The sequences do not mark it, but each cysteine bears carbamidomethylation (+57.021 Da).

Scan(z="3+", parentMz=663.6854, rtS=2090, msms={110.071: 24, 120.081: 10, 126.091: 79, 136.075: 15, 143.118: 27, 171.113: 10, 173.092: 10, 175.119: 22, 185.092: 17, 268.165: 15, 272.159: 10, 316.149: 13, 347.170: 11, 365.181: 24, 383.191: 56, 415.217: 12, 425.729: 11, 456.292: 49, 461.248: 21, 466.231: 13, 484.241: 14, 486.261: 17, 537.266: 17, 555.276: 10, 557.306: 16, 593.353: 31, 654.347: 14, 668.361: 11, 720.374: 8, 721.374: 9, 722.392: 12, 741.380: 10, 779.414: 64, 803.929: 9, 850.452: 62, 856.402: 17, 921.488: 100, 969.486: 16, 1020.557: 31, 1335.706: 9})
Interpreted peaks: 175.119 = y(1) | 456.292 = y(4) | 593.353 = y(5) | 722.392 = y(6) | 779.414 = y(7) | 850.452 = y(8) | 425.729 = y(8)++ | 921.488 = y(9) | 461.248 = y(9)++ | 1020.557 = y(10) | 1335.706 = y(13) | 803.929 = y(16)++ | 383.191 = b(3) | 484.241 = b(4) | 555.276 = b(5) | 654.347 = b(6) | 741.380 = b(7) | 856.402 = b(8) | 969.486 = b(9) | 365.181 = b(3)-H2O | 466.231 = b(4)-H2O | 537.266 = b(5)-H2O | 185.092 = a(2) | 171.113 = int AV | 173.092 = int TA | 268.165 = int PK[+42.0106] | 272.159 = int K[+42.0106]T | 316.149 = int SDL | 415.217 = int VSDL | 110.071 = imm(H) | 126.091 = imm(K(ac)-NH3) | 143.118 = imm(K(ac))
Assignment: DPK[+42.0106]TAVSDLVAAGEHPALR (tentative, 60%); else [+42.0106]-DPKTAVSDLVAAGEHPALR (tentative, 40%)
The peaks do not settle the modification site.

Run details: Species sampled: Streptomyces coelicolor. The study maps lysine acetylation and succinylation in Streptomyces coelicolor and tests how deleting the sirtuin-type deacylases CobB1 and CobB2 changes them. Wild type was profiled for the acetylome, and wild type, ∆SccobB1 and ∆SccobB2 were quantified in three biological replicates after antibody enrichment of acetylated or succinylated peptides. Digested with trypsin. The peptide ions were fragmented by HCD; the mass spectrometer was Q Exactive HF-X.